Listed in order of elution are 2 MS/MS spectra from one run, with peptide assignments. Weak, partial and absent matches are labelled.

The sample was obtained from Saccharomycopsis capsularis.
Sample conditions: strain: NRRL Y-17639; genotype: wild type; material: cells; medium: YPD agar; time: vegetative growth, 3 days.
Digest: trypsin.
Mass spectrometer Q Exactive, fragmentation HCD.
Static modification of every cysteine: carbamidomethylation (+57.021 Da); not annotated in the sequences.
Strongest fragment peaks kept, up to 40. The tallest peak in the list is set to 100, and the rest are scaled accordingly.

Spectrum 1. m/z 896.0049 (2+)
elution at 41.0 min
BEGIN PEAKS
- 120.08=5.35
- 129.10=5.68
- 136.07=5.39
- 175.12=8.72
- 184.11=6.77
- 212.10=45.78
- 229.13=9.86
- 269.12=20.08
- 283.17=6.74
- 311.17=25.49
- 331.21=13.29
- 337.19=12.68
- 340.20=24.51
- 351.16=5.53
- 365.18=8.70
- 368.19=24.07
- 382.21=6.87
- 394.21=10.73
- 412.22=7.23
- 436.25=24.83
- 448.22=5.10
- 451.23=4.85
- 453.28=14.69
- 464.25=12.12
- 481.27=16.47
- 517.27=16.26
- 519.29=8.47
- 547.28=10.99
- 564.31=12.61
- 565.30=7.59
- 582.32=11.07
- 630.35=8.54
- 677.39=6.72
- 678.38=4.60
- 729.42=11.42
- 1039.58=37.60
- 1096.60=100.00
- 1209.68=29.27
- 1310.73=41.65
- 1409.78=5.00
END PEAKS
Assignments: none
Possible sequences: no reliable match

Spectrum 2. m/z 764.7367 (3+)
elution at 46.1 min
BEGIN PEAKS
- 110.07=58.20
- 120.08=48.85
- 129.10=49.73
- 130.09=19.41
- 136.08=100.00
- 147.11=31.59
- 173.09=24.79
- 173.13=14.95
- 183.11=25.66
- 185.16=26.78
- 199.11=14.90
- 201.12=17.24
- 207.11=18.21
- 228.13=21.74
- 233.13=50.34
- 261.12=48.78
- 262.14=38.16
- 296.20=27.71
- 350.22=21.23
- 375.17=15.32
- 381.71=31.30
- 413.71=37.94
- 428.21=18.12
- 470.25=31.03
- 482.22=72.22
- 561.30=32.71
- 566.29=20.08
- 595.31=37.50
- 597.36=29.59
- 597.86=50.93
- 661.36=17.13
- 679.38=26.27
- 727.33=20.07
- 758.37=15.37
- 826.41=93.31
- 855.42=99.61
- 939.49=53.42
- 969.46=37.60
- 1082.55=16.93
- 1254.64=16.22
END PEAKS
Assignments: 110.07 (imm. H) | 129.10 (y1-H2O) | 130.09 (y1-NH3) | 136.08 (imm. Y) | 147.11 (y1) | 262.14 (y2) | 375.17 (internal NPY) | 428.21 (y7^2) | 482.22 (y4) | 595.31 (y5) | 758.37 (y6) | 855.42 (y7) | 969.46 (y8) | 1082.55 (y9) | 1254.64 (y11)
Possible sequences: {"LLHESLMLVTALNPYIGYDK as its M+2 isotope": 0.90}
Monoisotopic mass: 2289.2079 Da
Share of listed intensity explained: 44%